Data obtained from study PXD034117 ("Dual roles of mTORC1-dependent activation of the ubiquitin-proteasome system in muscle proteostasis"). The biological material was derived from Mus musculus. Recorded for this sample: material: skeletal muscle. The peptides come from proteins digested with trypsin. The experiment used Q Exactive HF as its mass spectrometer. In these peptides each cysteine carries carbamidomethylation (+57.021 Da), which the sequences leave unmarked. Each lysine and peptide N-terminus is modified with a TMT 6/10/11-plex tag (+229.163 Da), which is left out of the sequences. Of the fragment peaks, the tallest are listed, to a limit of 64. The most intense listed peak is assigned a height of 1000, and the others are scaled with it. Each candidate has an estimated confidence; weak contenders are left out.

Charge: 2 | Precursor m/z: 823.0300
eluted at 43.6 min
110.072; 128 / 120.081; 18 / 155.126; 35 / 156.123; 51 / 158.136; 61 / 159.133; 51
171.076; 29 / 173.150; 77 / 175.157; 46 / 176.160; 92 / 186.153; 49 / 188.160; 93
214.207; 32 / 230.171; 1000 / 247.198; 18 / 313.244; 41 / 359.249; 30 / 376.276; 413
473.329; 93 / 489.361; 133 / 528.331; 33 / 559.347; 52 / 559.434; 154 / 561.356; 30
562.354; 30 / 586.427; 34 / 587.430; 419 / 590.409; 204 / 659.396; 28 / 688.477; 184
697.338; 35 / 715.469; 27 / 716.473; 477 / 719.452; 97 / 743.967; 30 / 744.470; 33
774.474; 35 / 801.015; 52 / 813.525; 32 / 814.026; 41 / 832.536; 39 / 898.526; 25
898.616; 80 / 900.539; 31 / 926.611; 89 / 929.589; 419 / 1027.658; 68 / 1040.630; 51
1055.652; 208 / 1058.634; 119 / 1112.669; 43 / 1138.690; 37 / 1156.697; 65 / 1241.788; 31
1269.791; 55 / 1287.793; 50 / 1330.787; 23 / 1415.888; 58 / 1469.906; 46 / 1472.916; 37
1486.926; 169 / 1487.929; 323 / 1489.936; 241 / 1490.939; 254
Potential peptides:
1. KEPLETLK 99%
PTMs: only the fixed ones; Chemical formula: C67[13C]12H136N13[15N]3O20; Monoisotopic mass: 1644.0430 Da; Mass error: +1.5 ppm; Bond coverage: 7 of 7; Observed mass: 1644.045 Da; Residues the ladder does not order: none
Peak identities:
110.072; 128 <unknown> / 120.081; 18 <unknown> / 155.126; 35 <unknown> / 156.123; 51 <unknown> / 158.136; 61 <unknown> / 159.133; 51 <unknown>
171.076; 29 <unknown> / 173.150; 77 <unknown> / 175.157; 46 <unknown> / 176.160; 92 <unknown> / 186.153; 49 <unknown> / 188.160; 93 <unknown>
214.207; 32 <unknown> / 230.171; 1000 <whole tag> / 247.198; 18 <unknown> / 313.244; 41 <unknown> / 359.249; 30 <y1-NH3> / 376.276; 413 <y1>
473.329; 93 <unknown> / 489.361; 133 <y2> / 528.331; 33 <b5^2+> / 559.347; 52 <unknown> / 559.434; 154 <a1> / 561.356; 30 <unknown>
562.354; 30 <unknown> / 586.427; 34 <unknown> / 587.430; 419 <b1> / 590.409; 204 <y3> / 659.396; 28 <unknown> / 688.477; 184 <a2>
697.338; 35 <unknown> / 715.469; 27 <unknown> / 716.473; 477 <b2> / 719.452; 97 <y4> / 743.967; 30 <unknown> / 744.470; 33 <unknown>
774.474; 35 <unknown> / 801.015; 52 <unknown> / 813.525; 32 <b3> / 814.026; 41 <precursor-H2O^2+> / 832.536; 39 <y5> / 898.526; 25 <unknown>
898.616; 80 <a4> / 900.539; 31 <unknown> / 926.611; 89 <b4> / 929.589; 419 <y6> / 1027.658; 68 <a5> / 1040.630; 51 <y7-H2O>
1055.652; 208 <b5> / 1058.634; 119 <y7> / 1112.669; 43 <unknown> / 1138.690; 37 <b6-H2O> / 1156.697; 65 <b6> / 1241.788; 31 <a7>
1269.791; 55 <b7> / 1287.793; 50 <unknown> / 1330.787; 23 <unknown> / 1415.888; 58 <unknown> / 1469.906; 46 <unknown> / 1472.916; 37 <unknown>
1486.926; 169 <unknown> / 1487.929; 323 <unknown> / 1489.936; 241 <unknown> / 1490.939; 254 <unknown>